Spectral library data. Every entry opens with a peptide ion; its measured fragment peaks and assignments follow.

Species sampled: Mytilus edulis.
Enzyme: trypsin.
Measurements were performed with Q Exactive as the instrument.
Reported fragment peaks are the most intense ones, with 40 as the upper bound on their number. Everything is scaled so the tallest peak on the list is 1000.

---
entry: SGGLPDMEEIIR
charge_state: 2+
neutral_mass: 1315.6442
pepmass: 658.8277
masses: [101.071,102.055,110.071,120.080,129.102,130.086,136.076,143.117,145.060,147.112,155.118,159.091,169.133,173.128,175.119,183.112,183.148,185.091,197.128,199.181,201.122,202.081,213.086,215.139,226.118,249.159,269.159,287.170,315.166,339.201,501.746,502.276,615.312,778.442,790.412,791.402,905.433,906.471,1002.488,1003.522]
heights: [63,196,240,557,508,156,488,202,174,230,57,79,62,141,260,61,56,61,66,54,156,543,71,83,179,81,189,223,53,132,78,150,70,75,323,67,216,173,1000,867]
assignment: [null,"E immonium",null,null,null,null,null,null,"b2",null,null,null,null,null,"y1",null,null,null,null,null,null,"b3",null,null,null,null,null,"a4","b4",null,"y8^2+",null,"y11^2+",null,"y6",null,"y7",null,"y8",null]
Reliability: 99%

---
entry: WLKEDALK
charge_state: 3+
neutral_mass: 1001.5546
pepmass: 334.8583
masses: [84.045,84.081,86.097,102.055,120.080,129.102,130.065,130.086,132.080,142.065,144.080,147.112,157.133,159.091,170.059,175.119,197.128,240.133,242.185,245.076,252.170,255.149,258.144,260.196,280.164,298.102,309.154,316.113,322.186,331.232,343.688,352.201,408.742,426.211,446.262,529.295,539.279,557.292,575.302,703.397]
heights: [53,544,568,27,67,619,131,216,293,27,41,265,28,456,1000,28,94,32,35,30,50,33,85,69,25,25,56,92,31,76,35,39,32,42,56,25,27,83,171,102]
assignment: ["E-H2O immonium","K-NH3 immonium","L/I immonium","E immonium",null,"y1-H2O",null,"y1-NH3",null,null,null,"y1",null,"W immonium",null,null,null,null,"y2-H2O",null,null,null,null,"y2",null,"int. EDA-H2O",null,"int. EDA",null,"y3","y6-NH3^2+","y6^2+","y7^2+",null,"y4",null,null,"y5-H2O","y5","y6"]
Reliability: 99%

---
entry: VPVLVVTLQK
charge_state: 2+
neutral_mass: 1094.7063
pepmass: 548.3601
masses: [84.045,84.081,86.096,102.055,110.071,120.080,129.102,130.065,130.086,132.080,136.075,147.112,158.096,159.091,169.133,170.060,173.092,173.128,175.118,197.128,201.086,201.122,213.103,230.128,241.096,244.164,246.155,258.121,274.121,310.211,561.298,588.370,687.437,708.364,709.355,795.443,800.520,837.408,899.593,908.443]
heights: [214,460,1000,248,306,527,483,307,234,178,594,274,179,641,448,262,268,143,259,375,260,172,132,197,154,116,630,121,98,142,178,97,194,245,118,116,290,344,131,311]
assignment: ["Q-NH3 immonium","K-NH3 immonium","L/I immonium",null,null,null,"y1-H2O",null,"y1-NH3",null,null,"y1",null,null,"a2",null,null,null,null,"b2",null,null,null,null,null,null,null,null,null,"int. PVL",null,"y5","y6",null,null,null,"y7",null,"y8",null]
Reliability: 99%

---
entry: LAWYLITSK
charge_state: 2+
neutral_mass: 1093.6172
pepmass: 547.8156
masses: [84.081,86.097,110.071,120.081,129.102,130.065,130.086,132.081,136.075,147.113,157.133,159.091,170.060,173.128,175.118,185.128,187.087,199.180,201.123,216.134,219.149,234.145,249.160,258.123,277.156,305.128,322.155,335.192,350.149,371.207,421.186,447.243,448.276,463.233,534.274,561.361,724.422,847.409,910.502,981.535]
heights: [119,1000,39,263,148,64,65,72,111,116,350,676,113,40,40,132,67,55,36,37,49,148,55,89,85,53,138,322,152,39,92,76,164,103,43,246,332,71,164,76]
assignment: ["K-NH3 immonium","L/I immonium",null,null,"y1-H2O",null,"y1-NH3",null,"Y immonium","y1","a2","W immonium",null,null,null,"b2",null,null,null,"y2-H2O",null,"y2","int. YL-CO","int. AW","int. YL",null,"int. WY-CO","y3","int. WY","b3","int. AWY","y7-NH3^2+","y4","int. WYL","b4","y5","y6",null,"y7","y8"]
Reliability: 99%

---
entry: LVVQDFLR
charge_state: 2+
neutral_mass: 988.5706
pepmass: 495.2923
masses: [70.065,72.081,74.060,84.045,84.081,86.097,101.071,102.055,104.053,110.071,117.102,120.081,129.102,130.086,136.075,147.112,169.133,171.148,173.092,175.118,185.164,187.143,197.127,201.123,213.159,228.133,229.118,233.163,271.175,336.117,343.160,361.243,435.269,550.296,661.334,678.353,743.417,777.424,809.442,876.489]
heights: [96,505,67,83,96,1000,24,31,83,76,32,207,149,58,154,65,30,30,26,151,521,86,23,98,219,39,28,38,31,61,36,23,186,182,66,252,36,598,28,92]
assignment: [null,"V immonium",null,"Q-NH3 immonium",null,"L/I immonium","Q immonium",null,null,null,null,"F immonium",null,null,null,null,null,null,null,"y1","a2",null,null,null,"b2","int. VQ",null,null,"y2-NH3",null,"int. VQD",null,"y3","y4",null,"y5",null,"y6",null,"y7"]
Reliability: 99%

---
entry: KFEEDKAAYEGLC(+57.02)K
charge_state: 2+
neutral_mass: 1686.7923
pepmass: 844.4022
masses: [120.080,129.102,164.019,279.962,307.143,469.247,477.247,606.289,627.223,675.257,682.014,724.454,769.354,780.339,835.394,840.393,911.432,1381.688,1413.628,1559.694,1591.032,1713.912]
heights: [148,900,132,180,1000,197,814,275,276,293,347,271,390,319,320,350,277,293,369,313,315,279]
assignment: ["F immonium","y1-H2O",null,null,"y2",null,"y4","y5",null,null,null,null,"y6",null,"parent-H2O^2+","y7","y8",null,null,"y13",null,null]
Reliability: 99%